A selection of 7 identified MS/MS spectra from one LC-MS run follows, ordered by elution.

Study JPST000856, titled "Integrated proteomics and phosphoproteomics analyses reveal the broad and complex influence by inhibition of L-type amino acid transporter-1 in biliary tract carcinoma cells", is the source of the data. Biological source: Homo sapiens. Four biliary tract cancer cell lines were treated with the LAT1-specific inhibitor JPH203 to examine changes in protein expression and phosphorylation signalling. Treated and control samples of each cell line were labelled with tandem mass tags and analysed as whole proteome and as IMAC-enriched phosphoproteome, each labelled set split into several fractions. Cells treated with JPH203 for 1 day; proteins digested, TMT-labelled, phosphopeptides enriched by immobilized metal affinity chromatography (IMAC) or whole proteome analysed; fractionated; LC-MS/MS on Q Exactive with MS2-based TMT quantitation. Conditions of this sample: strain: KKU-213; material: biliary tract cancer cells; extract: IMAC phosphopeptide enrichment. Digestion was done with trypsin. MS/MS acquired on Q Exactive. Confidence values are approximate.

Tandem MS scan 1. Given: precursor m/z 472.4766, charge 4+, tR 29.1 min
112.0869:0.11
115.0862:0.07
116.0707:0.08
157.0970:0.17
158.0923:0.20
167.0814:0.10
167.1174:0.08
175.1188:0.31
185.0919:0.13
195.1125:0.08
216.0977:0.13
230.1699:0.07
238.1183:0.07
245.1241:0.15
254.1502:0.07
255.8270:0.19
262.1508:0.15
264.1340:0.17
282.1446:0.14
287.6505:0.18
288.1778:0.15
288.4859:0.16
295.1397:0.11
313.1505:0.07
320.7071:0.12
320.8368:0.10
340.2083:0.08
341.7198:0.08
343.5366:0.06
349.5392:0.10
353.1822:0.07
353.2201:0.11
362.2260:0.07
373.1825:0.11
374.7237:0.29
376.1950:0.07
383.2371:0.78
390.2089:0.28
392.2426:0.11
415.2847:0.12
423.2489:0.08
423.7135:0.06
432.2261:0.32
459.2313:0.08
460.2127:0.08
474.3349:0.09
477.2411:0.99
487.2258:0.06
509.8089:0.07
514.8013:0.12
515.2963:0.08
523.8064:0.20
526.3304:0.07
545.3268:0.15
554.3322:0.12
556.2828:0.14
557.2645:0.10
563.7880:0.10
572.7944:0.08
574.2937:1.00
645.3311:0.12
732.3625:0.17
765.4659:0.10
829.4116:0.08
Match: [+229.1629]-ARS[+79.9663]RT[+79.9663]PPSAPSQSR
Posterior probability: 98%
Competing matches: none in contention
Modifications: a TMT 6/10/11-plex tag on the N-terminus, phosphorylation on S3 and phosphorylation on T5
Molecular formula: C68[13C]4H126N25[15N]O29P2
Bond coverage: 8 of 13
From protein: Serine/arginine repetitive matrix protein 2 (SRRM2, Q9UQ35)
Species: Homo sapiens
Peak labels:
112.0869  imm. R-NH3
157.0970  int PS-CO
158.0923  y1-NH3
167.0814  int PS-H2O
167.1174  int PP-CO
175.1188  y1
185.0919  int PS
195.1125  int PP
216.0977  int SQ
230.1699  whole tag
245.1241  y2-NH3
262.1508  y2
264.1340  int PPS-H2O
282.1446  int PPS
287.6505  y5++
295.1397  int PSQ-H2O
313.1505  int PSQ
341.7198  b4-H3PO4++
353.1822  int PPSA
373.1825  y3-NH3
390.2089  y3
432.2261  b5-H3PO4++
459.2313  y4-H2O
460.2127  y4-NH3
477.2411  y4
526.3304  b3-H3PO4
556.2828  y5-H2O
557.2645  y5-NH3
572.7944  b8-H3PO4++
574.2937  y5
645.3311  y6
732.3625  y7
829.4116  y8

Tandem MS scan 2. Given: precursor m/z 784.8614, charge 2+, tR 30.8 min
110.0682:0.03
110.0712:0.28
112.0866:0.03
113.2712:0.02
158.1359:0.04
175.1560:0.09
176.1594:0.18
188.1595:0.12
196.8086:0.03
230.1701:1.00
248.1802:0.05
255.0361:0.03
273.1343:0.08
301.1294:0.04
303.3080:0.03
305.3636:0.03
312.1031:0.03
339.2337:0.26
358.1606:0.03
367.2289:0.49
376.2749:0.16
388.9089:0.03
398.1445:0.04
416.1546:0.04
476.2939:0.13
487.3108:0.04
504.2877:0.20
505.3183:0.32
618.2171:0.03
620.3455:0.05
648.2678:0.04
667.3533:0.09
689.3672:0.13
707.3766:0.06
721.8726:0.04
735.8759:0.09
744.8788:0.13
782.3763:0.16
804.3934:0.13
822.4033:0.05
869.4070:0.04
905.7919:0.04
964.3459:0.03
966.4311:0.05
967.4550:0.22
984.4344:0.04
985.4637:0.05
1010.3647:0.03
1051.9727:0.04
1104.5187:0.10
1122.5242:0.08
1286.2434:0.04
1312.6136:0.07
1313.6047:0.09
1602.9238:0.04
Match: [+229.1629]-HHYDS[+79.9663]DEK[+229.1629]
Posterior probability: 99%
Competing matches: none in contention
Modifications: a TMT 6/10/11-plex tag on the N-terminus, phosphorylation on S5 and a TMT 6/10/11-plex tag on K8
Molecular formula: C59[13C]8H100N15[15N]2O24P
Bond coverage: 7 of 7
From protein: ATP-dependent RNA helicase DDX50 (DDX50, Q9BQ39)
Species: Homo sapiens
Peak labels:
110.0712  imm. H
230.1701  whole tag
273.1343  int HY-CO
301.1294  int HY
339.2337  a1
367.2289  b1
376.2749  y1
416.1546  int HYD
476.2939  a2
487.3108  y2-H2O
504.2877  b2
505.3183  y2
620.3455  y3
667.3533  b3
689.3672  y4-H3PO4
735.8759  precursor-H3PO4++
782.3763  b4
804.3934  y5-H3PO4
966.4311  b6-H3PO4
967.4550  y6-H3PO4
1104.5187  y7-H3PO4

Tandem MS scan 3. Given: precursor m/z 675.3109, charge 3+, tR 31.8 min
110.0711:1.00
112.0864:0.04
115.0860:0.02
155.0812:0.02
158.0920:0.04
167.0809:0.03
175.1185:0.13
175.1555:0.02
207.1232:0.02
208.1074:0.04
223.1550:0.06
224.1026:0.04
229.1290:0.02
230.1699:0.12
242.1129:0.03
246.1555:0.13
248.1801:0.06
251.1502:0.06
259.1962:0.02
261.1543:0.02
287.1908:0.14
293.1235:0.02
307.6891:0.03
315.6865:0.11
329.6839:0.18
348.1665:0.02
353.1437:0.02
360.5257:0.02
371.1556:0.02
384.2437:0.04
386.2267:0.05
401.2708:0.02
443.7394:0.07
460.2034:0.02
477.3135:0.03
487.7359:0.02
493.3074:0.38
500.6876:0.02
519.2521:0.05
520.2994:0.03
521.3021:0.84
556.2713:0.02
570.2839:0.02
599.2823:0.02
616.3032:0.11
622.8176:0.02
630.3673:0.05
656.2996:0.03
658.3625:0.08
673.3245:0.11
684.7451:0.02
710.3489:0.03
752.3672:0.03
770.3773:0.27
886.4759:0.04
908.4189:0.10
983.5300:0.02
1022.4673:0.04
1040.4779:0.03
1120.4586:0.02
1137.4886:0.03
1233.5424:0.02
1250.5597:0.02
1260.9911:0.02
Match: [+229.1629]-GPHHLDNSS[+79.9663]PGPGSEAR
Posterior probability: 85%
Competing matches: [+229.1629]-GPHHLDNS[+79.9663]SPGPGSEAR [10%]
Modifications: a TMT 6/10/11-plex tag on the N-terminus and phosphorylation on S9
Molecular formula: C78[13C]4H128N26[15N]O31P
Bond coverage: 12 of 16
From protein: Ataxin-2-like protein (ATXN2L, Q8WWM7)
Species: Homo sapiens
Peak labels for the leading candidate:
110.0711  imm. H
112.0864  imm. R-NH3
155.0812  int PG
158.0920  y1-NH3
175.1185  y1
223.1550  int HL-CO
224.1026  int PGS-H2O
229.1290  y2-NH3
230.1699  whole tag
242.1129  int PGS
246.1555  y2
251.1502  int HL
259.1962  a1
261.1543  b3++
287.1908  b1
329.6839  b4++
371.1556  int PGSE
384.2437  b2
386.2267  b5++
443.7394  b6++
493.3074  a3
519.2521  y5
521.3021  b3
599.2823  y6-NH3
616.3032  y6
630.3673  a4
656.2996  y7-NH3
658.3625  b4
673.3245  y7
752.3672  y8-H2O
770.3773  y8
886.4759  b6
1040.4779  y11-H3PO4

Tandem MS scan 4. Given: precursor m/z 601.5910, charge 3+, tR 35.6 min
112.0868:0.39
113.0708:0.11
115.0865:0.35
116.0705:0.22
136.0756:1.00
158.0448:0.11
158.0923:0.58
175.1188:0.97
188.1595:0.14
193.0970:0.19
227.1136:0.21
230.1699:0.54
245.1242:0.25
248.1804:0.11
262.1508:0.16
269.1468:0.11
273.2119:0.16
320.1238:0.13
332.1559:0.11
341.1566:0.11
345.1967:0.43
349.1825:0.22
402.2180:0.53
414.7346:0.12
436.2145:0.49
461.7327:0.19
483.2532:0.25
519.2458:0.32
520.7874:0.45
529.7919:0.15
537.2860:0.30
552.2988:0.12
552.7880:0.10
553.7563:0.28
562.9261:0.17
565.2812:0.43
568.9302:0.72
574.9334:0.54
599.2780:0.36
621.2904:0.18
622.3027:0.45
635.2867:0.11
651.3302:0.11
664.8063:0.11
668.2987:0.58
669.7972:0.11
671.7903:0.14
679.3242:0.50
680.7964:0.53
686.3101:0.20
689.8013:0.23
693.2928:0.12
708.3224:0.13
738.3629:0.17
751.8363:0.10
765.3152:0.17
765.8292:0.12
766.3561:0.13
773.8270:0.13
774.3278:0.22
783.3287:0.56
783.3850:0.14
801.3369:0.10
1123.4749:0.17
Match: [+229.1629]-DGYGGSRDS[+79.9663]YSSSR
Posterior probability: 99%
Competing matches: none in contention
Modifications: a TMT 6/10/11-plex tag on the N-terminus and phosphorylation on S9
Molecular formula: C67[13C]4H109N21[15N]O31P
Bond coverage: 13 of 13
Peak labels:
112.0868  imm. R-NH3
136.0756  imm. Y
158.0923  y1-NH3
175.1188  y1
230.1699  whole tag
245.1242  y2-NH3
262.1508  y2
332.1559  y3-NH3
345.1967  b1
349.1825  y3
402.2180  b2
436.2145  y4
461.7327  b7++
519.2458  b8++
537.2860  a3
553.7563  b9-H3PO4++
565.2812  b3
568.9302  precursor-H3PO4+++
599.2780  y5
622.3027  b4
635.2867  b10-H3PO4++
651.3302  a5
668.2987  y6-H3PO4
679.3242  b5
680.7964  y13-H3PO4++
738.3629  a6
765.8292  b13-H3PO4++
766.3561  b6
783.3287  y7-H3PO4

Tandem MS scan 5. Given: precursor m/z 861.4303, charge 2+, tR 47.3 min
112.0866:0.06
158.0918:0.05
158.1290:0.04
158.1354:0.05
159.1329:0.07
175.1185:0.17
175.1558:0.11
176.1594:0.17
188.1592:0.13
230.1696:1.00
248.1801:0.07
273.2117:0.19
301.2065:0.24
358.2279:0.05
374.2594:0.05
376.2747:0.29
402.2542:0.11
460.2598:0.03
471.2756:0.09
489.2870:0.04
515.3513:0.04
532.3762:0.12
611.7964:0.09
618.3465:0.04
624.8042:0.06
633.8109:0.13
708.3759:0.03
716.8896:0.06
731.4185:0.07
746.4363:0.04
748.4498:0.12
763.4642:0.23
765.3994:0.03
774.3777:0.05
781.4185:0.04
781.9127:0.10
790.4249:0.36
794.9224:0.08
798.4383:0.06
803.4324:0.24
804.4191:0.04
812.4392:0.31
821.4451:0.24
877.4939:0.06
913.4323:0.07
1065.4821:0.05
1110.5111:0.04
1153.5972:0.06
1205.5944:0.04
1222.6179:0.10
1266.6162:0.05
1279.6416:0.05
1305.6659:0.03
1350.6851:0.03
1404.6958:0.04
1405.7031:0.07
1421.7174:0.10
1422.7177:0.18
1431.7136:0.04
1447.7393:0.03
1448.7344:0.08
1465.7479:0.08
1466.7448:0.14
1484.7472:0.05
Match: [+229.1629]-ATS[+79.9663]FEESERK[+229.1629]
Posterior probability: 99%
Competing matches: none in contention
Modifications: a TMT 6/10/11-plex tag on the N-terminus, phosphorylation on S3 and a TMT 6/10/11-plex tag on K10
Molecular formula: C65[13C]8H119N16[15N]2O27P
Bond coverage: 7 of 9
From protein: Rho GTPase-activating protein 29 (ARHGAP29, Q52LW3)
Species: Homo sapiens
Peak labels:
112.0866  imm. R-NH3
230.1696  whole tag
273.2117  a1
301.2065  b1
374.2594  a2
376.2747  y1
402.2542  b2
471.2756  b3-H3PO4
515.3513  y2-NH3
532.3762  y2
618.3465  b4-H3PO4
624.8042  b9-H3PO4++
731.4185  y4-NH3
748.4498  y4
812.4392  precursor-H3PO4++
877.4939  y5
1153.5972  y7
1222.6179  y8-H3PO4

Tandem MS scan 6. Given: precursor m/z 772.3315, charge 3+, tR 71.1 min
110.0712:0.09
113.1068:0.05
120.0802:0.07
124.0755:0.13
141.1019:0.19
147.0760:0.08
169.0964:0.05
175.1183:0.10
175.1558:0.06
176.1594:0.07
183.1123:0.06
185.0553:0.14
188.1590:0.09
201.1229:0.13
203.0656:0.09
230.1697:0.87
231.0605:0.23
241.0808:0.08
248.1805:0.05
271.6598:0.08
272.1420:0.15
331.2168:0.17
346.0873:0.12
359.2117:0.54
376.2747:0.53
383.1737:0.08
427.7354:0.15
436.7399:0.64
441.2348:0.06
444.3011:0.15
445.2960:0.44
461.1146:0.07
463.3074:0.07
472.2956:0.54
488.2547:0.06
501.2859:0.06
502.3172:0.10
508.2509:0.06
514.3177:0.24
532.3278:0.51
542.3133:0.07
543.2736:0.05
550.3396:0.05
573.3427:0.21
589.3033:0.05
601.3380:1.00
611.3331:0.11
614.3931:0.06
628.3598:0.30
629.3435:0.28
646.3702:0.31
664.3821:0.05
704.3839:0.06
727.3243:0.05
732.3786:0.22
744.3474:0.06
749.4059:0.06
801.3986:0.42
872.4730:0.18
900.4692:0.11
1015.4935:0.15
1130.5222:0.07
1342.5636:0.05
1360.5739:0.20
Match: [+229.1629]-EIEMS[+79.9663]VDDDDINSS[+79.9663]K[+229.1629]
Posterior probability: 95%
Competing matches: none in contention
Modifications: a TMT 6/10/11-plex tag on the N-terminus, phosphorylation on S5, phosphorylation on S14 and a TMT 6/10/11-plex tag on K15
Molecular formula: C83[13C]8H151N19[15N]2O42P2S
Bond coverage: 7 of 14
From protein: Anillin (ANLN, Q9NQW6)
Species: Homo sapiens
Peak labels:
203.0656  int DD-CO
230.1697  whole tag
231.0605  int DD
272.1420  y2++
331.2168  a1
346.0873  int DDD
359.2117  b1
376.2747  y1
444.3011  a2
445.2960  y2-H3PO4
461.1146  int DDDD
472.2956  b2
532.3278  y3-H3PO4
543.2736  y2
573.3427  a3
601.3380  b3
646.3702  y4-H3PO4
704.3839  a4
727.3243  y4-NH3
732.3786  b4
744.3474  y4
801.3986  b5-H3PO4
900.4692  b6-H3PO4
1015.4935  b7-H3PO4
1130.5222  b8-H3PO4
1360.5739  b10-H3PO4

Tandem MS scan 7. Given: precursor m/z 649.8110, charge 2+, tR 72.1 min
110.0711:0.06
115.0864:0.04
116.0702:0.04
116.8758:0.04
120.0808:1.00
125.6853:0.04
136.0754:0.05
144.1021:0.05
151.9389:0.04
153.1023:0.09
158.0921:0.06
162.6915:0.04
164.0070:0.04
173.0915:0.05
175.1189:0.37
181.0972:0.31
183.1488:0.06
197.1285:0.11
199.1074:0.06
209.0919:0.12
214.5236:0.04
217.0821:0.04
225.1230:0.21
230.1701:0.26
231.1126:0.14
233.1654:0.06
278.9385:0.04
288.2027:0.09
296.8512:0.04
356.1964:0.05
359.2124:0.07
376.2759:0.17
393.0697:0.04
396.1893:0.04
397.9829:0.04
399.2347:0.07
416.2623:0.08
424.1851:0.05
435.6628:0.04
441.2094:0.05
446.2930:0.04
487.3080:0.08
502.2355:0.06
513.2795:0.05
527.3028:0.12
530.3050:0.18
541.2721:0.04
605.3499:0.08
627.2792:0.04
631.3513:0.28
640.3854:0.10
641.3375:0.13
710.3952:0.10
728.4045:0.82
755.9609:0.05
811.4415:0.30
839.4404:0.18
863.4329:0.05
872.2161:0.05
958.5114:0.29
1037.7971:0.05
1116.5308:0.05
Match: [+42.0106]-SIFT[+79.9663]PTNQIR
Posterior probability: 99%
Competing matches: none in contention
Modifications: acetylation on the N-terminus and phosphorylation on T4
Molecular formula: C54H88N15O20P
Bond coverage: 6 of 9
From protein: Ribosome maturation protein SBDS (SBDS, Q9Y3A5)
Species: Homo sapiens
Peak labels:
120.0808  imm. F
158.0921  y1-NH3
175.1189  y1
181.0972  int PT-H2O
199.1074  int PT
225.1230  b2-H2O
288.2027  y2
356.1964  y6-NH3++
399.2347  y3-NH3
416.2623  y3
441.2094  int PTNQ
513.2795  y4-NH3
530.3050  y4
631.3513  y5
710.3952  y6-H2O
728.4045  y6
811.4415  y7-H3PO4
958.5114  y8-H3PO4